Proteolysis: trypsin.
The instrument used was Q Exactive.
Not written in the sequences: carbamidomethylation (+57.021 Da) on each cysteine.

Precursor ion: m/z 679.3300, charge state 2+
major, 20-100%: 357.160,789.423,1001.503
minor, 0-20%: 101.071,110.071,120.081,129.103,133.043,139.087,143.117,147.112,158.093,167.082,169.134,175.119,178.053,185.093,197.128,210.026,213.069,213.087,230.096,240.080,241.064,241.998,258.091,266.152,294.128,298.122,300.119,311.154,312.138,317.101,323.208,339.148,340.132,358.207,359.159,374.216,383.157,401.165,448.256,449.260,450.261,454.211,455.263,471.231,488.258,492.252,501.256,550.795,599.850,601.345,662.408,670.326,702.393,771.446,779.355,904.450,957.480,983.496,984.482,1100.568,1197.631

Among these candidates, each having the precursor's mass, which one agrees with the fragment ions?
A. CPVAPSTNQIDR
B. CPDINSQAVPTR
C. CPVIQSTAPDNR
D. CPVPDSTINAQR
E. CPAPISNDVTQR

Final answer: D, CPVPDSTINAQR. The counts of b and y ions that match are 8 for A, 5 for B, 8 for C, 15 for D and 5 for E.

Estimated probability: 99%
Annotated peaks: {"imm Q": 101.071, "a1+": 133.043, "y1-NH3+": 158.093, "int. PV-CO": 169.134, "y1+": 175.119, "int. PD-CO": 185.093, "int. PV": 197.128, "int. PD": 213.087, "a2+": 230.096, "b2-H2O+": 240.080, "b2+": 258.091, "int. PDS": 300.119, "b3-H2O+": 339.148, "b3+": 357.160, "y3+": 374.216, "int. PDST": 401.165, "b4+": 454.211, "y4-NH3+": 471.231, "y4+": 488.258, "y9-H2O++": 492.252, "y9++": 501.256, "y10++": 550.795, "y5+": 601.345, "prec-H2O++": 670.326, "y6+": 702.393, "y7+": 789.423, "y8+": 904.450, "y9-H2O+": 983.496, "y9-NH3+": 984.482, "y9+": 1001.503, "y10+": 1100.568, "y11+": 1197.631}